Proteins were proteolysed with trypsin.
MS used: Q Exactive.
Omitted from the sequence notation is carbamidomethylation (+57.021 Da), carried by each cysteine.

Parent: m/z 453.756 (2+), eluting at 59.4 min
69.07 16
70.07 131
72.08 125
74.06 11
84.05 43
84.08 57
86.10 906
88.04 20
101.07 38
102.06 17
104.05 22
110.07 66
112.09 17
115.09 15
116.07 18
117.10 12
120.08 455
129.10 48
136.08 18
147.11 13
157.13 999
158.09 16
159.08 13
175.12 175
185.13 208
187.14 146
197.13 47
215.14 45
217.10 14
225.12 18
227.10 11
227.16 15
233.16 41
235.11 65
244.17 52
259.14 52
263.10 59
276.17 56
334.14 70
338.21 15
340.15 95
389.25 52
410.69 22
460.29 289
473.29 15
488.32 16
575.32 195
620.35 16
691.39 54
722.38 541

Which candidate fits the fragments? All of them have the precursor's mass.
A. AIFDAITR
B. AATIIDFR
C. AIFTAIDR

Answer: A
Series b and y, matched ions: 7 for A, 1 for B and 4 for C.

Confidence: 99%
Fragment ions:
175.12	y1 +R
276.17	y2 +T
389.25	y3 +I
460.29	y4 +A
575.32	y5 +D
722.38	y6 +F
185.13	b2 +AI
158.09	y1-NH3
259.14	y2-NH3
157.13	a2
187.14	int IT-CO
197.13	int IT-H2O
215.14	int IT
235.11	int FD-CO
263.10	int FD
334.14	int FDA
74.06	Imm-T
86.10	Imm-L/I
88.04	Imm-D
112.09	Imm-R-NH3
120.08	Imm-F